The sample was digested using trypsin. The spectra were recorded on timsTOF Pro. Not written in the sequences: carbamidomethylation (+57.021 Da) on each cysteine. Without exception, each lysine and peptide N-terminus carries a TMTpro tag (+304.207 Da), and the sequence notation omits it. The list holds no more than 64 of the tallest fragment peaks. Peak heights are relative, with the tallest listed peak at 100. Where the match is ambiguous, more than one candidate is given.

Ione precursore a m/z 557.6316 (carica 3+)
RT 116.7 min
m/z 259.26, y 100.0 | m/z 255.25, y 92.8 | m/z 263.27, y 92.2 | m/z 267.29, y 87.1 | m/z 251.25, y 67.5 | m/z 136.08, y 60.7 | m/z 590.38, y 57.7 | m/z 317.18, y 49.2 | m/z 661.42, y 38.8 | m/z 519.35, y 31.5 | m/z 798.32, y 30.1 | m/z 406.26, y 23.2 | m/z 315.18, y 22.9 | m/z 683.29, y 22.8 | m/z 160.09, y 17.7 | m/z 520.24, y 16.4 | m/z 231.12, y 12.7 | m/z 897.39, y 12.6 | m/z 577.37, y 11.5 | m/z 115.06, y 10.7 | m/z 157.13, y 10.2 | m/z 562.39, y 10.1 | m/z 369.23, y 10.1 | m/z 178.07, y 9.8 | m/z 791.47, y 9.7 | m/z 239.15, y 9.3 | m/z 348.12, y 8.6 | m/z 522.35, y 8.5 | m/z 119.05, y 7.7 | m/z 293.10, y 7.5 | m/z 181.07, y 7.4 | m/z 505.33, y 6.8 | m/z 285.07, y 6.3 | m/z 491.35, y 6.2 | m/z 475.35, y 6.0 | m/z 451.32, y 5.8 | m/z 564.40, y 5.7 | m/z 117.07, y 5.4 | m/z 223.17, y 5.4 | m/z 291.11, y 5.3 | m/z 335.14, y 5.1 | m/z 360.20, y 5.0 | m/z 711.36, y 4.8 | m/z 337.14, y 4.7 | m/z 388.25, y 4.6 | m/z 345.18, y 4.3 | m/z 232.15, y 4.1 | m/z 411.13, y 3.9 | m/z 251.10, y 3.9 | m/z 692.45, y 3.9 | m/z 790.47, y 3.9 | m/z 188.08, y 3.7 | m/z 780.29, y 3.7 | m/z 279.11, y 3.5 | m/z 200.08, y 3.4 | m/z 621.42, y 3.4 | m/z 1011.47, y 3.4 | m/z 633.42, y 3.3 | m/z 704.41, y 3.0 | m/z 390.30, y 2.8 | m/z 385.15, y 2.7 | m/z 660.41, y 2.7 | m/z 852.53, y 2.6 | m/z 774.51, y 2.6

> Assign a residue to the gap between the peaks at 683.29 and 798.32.
With a residue mass of 115.03, aspartate (D) matches the gap of 115.03.

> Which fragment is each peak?
360.20: y3 +QGR, 683.29: y5 +YC, 798.32: y6 +D, 897.39: y7 +V, 406.26: b1 +T, 519.35: b2 +L, 590.38: b3 +A, 661.42: b4 +A, 774.51: b5 +L, 491.35: a2, 562.39: a3, 136.08: Y immonium

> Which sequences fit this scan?
TLAALVDYCQGR
Confidence: 0.99